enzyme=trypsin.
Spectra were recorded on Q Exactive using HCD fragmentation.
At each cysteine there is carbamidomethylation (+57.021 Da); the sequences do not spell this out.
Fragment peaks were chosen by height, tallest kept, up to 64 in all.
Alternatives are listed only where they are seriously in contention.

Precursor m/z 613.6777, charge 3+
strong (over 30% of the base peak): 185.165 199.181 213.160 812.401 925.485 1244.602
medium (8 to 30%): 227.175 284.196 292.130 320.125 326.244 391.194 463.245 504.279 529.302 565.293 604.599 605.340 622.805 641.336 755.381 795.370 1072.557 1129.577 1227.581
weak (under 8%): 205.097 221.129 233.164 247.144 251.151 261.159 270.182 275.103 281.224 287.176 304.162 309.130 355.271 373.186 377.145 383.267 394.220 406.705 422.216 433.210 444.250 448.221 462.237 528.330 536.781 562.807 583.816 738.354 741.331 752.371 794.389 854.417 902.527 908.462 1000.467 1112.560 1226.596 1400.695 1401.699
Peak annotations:
m/z 304.16: y(2)
m/z 391.19: y(3)
m/z 504.28: y(4)
m/z 641.34: y(5)
m/z 755.38: y(6)
m/z 812.40: y(7)
m/z 406.71: y(7)++
m/z 925.49: y(8)
m/z 463.25: y(8)++
m/z 1072.56: y(9)
m/z 536.78: y(9)++
m/z 1129.58: y(10)
m/z 565.29: y(10)++
m/z 1244.60: y(11)
m/z 622.81: y(11)++
m/z 1400.70: y(13)
m/z 213.16: b(2)
m/z 326.24: b(3)
m/z 373.19: y(3)-H2O
m/z 738.35: y(6)-NH3
m/z 794.39: y(7)-H2O
m/z 795.37: y(7)-NH3
m/z 908.46: y(8)-NH3
m/z 1226.60: y(11)-H2O
m/z 1227.58: y(11)-NH3
m/z 185.17: a(2)
m/z 199.18: int. LI-CO
m/z 205.10: int. GF
m/z 227.18: int. LI
m/z 233.16: int. FI-CO
m/z 251.15: int. HL
m/z 261.16: int. FI
m/z 270.18: int. LGV
m/z 284.20: int. ILG
m/z 309.13: int. GNH
m/z 320.13: int. N[+0.9840]GF
m/z 383.27: int. ILGV
m/z 422.22: int. IGNH
m/z 433.21: int. N[+0.9840]GFI
m/z 1401.70: y(13) isotope
Rank 1: VLILGVN[+0.9840]GFIGNHLSER
Match confidence: almost certain
Could also be: none found
Formula: C83H135N23O24
Calculated mass: 1838.0050 Da
Precursor error: +3.4 ppm
Bond coverage: 13 of 16
Precursor neutral mass: 1838.011 Da